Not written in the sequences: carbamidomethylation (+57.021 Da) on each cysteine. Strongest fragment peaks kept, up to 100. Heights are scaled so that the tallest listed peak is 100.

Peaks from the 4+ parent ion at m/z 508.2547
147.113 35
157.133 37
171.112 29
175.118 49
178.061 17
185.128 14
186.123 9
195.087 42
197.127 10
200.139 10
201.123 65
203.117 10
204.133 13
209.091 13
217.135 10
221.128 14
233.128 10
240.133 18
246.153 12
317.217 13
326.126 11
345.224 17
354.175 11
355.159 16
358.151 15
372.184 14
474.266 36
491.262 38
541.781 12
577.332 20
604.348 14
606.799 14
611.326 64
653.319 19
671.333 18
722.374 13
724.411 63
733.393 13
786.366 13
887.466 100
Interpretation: KENPTTFMGHYLHEVAR (very high)
Formula: C90H136N26O26S
Share of listed intensity explained: 58%
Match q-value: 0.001
Neutral mass: 2028.990 Da
Explained peaks: int. VA 171.11 | y1 175.12 | int. GH 195.09 | b2-H2O 240.13 | y2 246.15 | int. MGH 326.13 | y3 345.22 | b3-H2O 354.18 | b3-NH3 355.16 | int. GHY 358.15 | b3 372.18 | y4 474.27 | y10++ 606.80 | y5 611.33 | b6-H2O 653.32 | b6 671.33 | y6 724.41 | y7 887.47

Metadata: Proteolytic enzyme: trypsin. Measurements were performed with Q Exactive Plus as the instrument.